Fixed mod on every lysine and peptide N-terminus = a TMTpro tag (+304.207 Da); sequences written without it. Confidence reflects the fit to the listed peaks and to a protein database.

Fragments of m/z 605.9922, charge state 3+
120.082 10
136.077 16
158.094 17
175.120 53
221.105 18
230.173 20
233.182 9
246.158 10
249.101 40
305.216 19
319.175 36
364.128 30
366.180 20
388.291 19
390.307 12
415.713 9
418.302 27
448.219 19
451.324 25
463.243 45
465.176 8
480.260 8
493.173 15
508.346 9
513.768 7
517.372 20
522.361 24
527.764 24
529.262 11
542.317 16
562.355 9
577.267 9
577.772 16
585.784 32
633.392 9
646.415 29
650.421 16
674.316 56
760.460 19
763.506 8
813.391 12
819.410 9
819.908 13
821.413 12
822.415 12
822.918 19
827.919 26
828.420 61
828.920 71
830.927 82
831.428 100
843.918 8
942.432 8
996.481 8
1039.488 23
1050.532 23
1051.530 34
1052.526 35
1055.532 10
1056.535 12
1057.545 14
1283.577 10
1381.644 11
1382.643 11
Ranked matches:
- LVENPERPEESGR (confidence 99%)
Elemental formula: C70[13C]7H127N21[15N]2O27
Calculated monoisotopic mass: 1814.9447 Da
Matched intensity: 30%
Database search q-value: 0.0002
Protein: AN1-type zinc finger protein 3 (Zfand3, Q497H0)
Location: 136-148
Protein's organism: Mus musculus
Precursor neutral mass: 1814.955 Da
Order not shown by the fragments: P5-E6, S11-G12
Ions assigned: 158.09 [y1-NH3], 175.12 [y1], 305.22 [cleaved tag], 319.18 [y3], 390.31 [a1], 415.71 [y7++], 418.30 [b1], 448.22 [y4], 480.26 [int PERP], 517.37 [b2], 577.27 [y5], 585.78 [y10++], 646.42 [b3], 674.32 [y6], 760.46 [b4], 813.39 [y7-NH3], 942.43 [y8-NH3], 1039.49 [y9-NH3], 1381.64 [y12-NH3], 1382.64 [y12-NH3 isotope]

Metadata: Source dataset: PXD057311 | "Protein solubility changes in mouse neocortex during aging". The sample derives from Mus musculus. Experimental condition: run type: fraction series; material: neocortex; fraction: basic pH fraction 42. Proteins were proteolysed with trypsin. Note that the data were acquired on Orbitrap Exploris 480 with HCD fragmentation.